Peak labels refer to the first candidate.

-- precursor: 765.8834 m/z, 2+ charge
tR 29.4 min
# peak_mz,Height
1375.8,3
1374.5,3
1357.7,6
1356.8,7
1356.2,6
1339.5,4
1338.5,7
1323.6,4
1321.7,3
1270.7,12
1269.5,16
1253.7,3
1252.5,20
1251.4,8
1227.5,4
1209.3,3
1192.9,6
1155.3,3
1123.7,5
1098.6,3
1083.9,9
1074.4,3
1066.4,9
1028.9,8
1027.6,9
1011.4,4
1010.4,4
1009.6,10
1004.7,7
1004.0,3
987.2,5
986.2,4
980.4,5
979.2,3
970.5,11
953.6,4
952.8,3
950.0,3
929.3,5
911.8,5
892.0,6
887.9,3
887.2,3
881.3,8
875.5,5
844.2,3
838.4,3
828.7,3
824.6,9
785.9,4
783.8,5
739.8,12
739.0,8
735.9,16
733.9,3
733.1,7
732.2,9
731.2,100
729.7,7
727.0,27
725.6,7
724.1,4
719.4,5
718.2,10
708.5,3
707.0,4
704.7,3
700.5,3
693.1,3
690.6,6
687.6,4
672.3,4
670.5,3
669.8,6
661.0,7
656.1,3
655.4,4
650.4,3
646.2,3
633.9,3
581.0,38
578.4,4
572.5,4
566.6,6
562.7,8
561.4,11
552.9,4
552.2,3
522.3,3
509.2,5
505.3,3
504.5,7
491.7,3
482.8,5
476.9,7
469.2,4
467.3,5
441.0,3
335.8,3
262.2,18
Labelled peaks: 262.2 (y2) | 561.4 (y4) | 875.5 (y7) | 581.0 (y9 2+) | 970.5 (b8) | 1356.8 (b11) | 824.6 (b7-NH3) | 1357.7 (b11 M+1)
Putative peptide: QLERENAELE[+57.0215]SR
How sure: weak, 50%
Alternatives: QLERENAE[+57.0215]LESR (very weak, 25%)
Measured neutral mass: 1529.752 Da

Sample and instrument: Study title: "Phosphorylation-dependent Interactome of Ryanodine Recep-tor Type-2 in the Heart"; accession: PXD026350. Source species: Mus musculus. Sample conditions: material: heart ventricle lysate. Proteolytic enzyme: trypsin. The measurements used LTQ Orbitrap Discovery as the mass spectrometer and CID for fragmentation. MS2 resolution: low (0.5 m/z tolerance).